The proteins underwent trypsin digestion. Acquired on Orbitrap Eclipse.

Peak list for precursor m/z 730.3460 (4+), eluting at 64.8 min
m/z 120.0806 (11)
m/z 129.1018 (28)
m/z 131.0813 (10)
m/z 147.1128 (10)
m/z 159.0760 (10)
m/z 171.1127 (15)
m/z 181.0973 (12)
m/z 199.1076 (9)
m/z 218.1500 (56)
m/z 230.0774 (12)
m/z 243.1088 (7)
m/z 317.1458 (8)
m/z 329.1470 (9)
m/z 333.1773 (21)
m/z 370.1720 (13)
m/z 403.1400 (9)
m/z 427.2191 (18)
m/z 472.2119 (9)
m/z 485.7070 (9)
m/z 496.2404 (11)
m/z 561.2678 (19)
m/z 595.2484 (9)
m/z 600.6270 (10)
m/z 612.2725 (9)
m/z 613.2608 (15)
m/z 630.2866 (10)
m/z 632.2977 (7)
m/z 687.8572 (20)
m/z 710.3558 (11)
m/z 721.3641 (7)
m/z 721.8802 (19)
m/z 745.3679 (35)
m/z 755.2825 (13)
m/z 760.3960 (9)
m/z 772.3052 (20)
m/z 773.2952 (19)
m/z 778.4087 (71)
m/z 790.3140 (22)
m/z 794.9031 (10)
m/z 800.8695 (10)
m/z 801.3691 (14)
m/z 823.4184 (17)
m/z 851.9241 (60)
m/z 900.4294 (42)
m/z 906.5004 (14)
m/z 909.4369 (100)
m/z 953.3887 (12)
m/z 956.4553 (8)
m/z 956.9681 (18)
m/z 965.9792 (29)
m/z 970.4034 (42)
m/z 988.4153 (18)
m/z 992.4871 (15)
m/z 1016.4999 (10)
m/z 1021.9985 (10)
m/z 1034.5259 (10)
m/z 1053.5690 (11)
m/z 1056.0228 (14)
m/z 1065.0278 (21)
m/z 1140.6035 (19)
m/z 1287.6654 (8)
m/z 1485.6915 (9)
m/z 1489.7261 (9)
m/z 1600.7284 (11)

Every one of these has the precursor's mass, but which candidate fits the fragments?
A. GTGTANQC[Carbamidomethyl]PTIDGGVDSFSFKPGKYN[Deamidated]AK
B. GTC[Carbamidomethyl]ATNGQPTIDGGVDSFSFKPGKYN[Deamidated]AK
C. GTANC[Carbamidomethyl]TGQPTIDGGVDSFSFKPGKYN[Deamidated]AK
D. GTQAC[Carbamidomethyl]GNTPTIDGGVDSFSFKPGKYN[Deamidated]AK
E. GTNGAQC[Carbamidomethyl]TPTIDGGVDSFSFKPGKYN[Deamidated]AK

Option A. Matched b and y ions: 25 for A, 23 for B, 23 for C, 23 for D and 23 for E.

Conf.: 99%
Labelled peaks: 120.08 -> imm(F), 129.10 -> y1-H2O+, 131.08 -> a2+, 147.11 -> y1+, 159.08 -> b2+, 171.11 -> int. PT-CO, 181.10 -> int. PT-H2O, 199.11 -> int. PT, 218.15 -> y2+, 230.08 -> int. DGG, 243.11 -> int. NQ, 317.15 -> b4+, 329.15 -> int. DGGV, 333.18 -> y3+, 370.17 -> b5-H2O+, 403.14 -> int. NQC[Carbamidomethyl], 427.22 -> int. PTID, 496.24 -> y4+, 561.27 -> int. PGKYN[Deamidated], 612.27 -> b7-H2O+, 613.26 -> b7-NH3+, 630.29 -> b7+, 687.86 -> y12++, 710.36 -> y20+++, 745.37 -> y13++, 772.31 -> b8-H2O+, 773.30 -> b8-NH3+, 778.41 -> y7+, 790.31 -> b8+, 794.90 -> y14++, 823.42 -> y15++, 851.92 -> y16++, 900.43 -> y17-H2O++, 906.50 -> y8+, 909.44 -> y17++, 956.97 -> y18-H2O++, 965.98 -> y18++, 970.40 -> b10-H2O+, 988.42 -> b10+, 1016.50 -> y19++, 1053.57 -> y9+, 1056.02 -> y20-H2O++, 1065.03 -> y20++, 1140.60 -> y10+, 1287.67 -> y11+, 1489.73 -> y13+